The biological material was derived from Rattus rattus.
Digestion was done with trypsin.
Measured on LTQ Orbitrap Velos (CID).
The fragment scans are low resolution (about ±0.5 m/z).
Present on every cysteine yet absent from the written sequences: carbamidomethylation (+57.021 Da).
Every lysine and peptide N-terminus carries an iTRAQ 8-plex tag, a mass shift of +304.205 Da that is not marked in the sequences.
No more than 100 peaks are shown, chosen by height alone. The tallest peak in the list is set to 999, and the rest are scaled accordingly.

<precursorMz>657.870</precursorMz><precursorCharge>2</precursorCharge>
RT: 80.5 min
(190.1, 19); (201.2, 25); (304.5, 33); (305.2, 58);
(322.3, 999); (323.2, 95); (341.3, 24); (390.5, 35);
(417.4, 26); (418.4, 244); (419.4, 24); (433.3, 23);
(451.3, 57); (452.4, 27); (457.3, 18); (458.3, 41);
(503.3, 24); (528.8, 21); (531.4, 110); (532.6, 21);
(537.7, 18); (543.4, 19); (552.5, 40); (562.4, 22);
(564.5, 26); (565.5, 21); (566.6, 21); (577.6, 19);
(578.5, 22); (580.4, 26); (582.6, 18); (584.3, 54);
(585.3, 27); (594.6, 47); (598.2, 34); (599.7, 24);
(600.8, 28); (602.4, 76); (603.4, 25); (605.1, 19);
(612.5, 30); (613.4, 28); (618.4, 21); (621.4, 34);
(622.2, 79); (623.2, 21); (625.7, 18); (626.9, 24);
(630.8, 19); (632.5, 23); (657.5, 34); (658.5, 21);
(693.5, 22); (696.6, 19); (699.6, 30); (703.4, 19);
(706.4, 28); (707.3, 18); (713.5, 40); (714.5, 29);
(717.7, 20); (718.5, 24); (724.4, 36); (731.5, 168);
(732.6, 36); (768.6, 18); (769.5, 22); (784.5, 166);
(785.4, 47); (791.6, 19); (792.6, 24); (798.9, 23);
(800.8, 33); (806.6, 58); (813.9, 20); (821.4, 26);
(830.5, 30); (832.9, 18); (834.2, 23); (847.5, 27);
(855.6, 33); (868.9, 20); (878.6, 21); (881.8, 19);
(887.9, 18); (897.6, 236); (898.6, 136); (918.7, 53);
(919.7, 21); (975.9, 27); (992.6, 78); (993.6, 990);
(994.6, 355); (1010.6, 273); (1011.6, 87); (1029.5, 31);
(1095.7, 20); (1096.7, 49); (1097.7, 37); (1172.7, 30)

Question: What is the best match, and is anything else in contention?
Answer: LLAEFDFR (confidence 99%)

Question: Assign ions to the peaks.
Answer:
305.2  y2-NH3+
322.3  y2+
390.5  a1+
418.4  b1+
419.4  b1+ M+1
531.4  b2+
532.6  b2+ M+1
584.3  y4+
585.3  y4+ M+1
602.4  b3+
603.4  b3+ M+1
731.5  b4+
732.6  b4+ M+1
784.5  y6+
785.4  y6+ M+1
878.6  b5+
897.6  y7+
898.6  y7+ M+1
993.6  b6+
994.6  b6+ M+1

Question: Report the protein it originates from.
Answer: Growth arrest-specific protein 6 (Gas6, Q63772, Rattus norvegicus), residues 316 to 323.

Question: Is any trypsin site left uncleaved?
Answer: Count: 0.

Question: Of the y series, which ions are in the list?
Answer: y2, y4, y6 and y7.